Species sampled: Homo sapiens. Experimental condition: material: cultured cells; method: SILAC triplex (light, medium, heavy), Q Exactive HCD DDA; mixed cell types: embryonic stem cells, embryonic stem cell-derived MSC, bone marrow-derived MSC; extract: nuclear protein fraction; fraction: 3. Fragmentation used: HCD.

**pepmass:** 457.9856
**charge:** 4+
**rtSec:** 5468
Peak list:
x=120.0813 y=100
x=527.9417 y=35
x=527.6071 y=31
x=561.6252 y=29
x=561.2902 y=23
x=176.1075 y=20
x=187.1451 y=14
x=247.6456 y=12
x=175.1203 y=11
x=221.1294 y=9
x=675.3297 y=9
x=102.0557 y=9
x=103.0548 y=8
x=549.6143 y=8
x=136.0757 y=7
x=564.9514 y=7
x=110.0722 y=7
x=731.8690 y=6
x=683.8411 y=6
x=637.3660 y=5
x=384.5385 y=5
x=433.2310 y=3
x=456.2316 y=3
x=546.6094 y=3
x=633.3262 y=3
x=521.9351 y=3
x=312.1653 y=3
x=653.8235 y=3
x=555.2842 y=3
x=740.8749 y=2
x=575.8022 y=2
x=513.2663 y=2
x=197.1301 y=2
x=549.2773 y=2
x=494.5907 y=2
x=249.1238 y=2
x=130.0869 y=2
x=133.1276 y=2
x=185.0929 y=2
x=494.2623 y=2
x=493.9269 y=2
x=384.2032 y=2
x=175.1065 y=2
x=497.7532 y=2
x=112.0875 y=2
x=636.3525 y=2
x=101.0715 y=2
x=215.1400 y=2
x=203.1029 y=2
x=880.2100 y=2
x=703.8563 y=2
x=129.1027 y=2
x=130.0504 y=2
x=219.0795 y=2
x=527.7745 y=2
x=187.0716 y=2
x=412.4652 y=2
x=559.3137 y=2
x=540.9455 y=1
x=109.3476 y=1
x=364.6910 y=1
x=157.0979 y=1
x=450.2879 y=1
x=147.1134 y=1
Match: FTTLTDRELEEYRR (near certain)
Elemental formula: C79H125N23O27; Calculated mass: 1827.9115 Da; Share of listed intensity explained: 75%; Backbone bonds with an ion: 10 of 13; Order not fixed by the main ion series: T5-D6, L9-E10, Y12-R13
Identified fragments: 102.0557 is immonium E; 112.0875 is immonium R-NH3; 120.0813 is immonium F; 136.0757 is immonium Y; 175.1065 is int TT-CO; 175.1203 is y1; 185.0929 is int TT-H2O; 187.1451 is int TL-CO; 197.1301 is int TL-H2O; 203.1029 is int TT; 215.1400 is int TL; 221.1294 is a2; 247.6456 is y3++; 249.1238 is b2; 312.1653 is y4++; 384.2032 is y8+++; 433.2310 is y6++; 456.2316 is y10+++; 493.9269 is y11+++; 494.2623 is y11+++ iso1; 497.7532 is y7++; 527.6071 is y12+++; 527.9417 is y12+++ iso1; 561.2902 is y13+++; 561.6252 is y13+++ iso1; 575.8022 is y8++; 675.3297 is y10-NH3++; 683.8411 is y10++; 731.8690 is y11-NH3++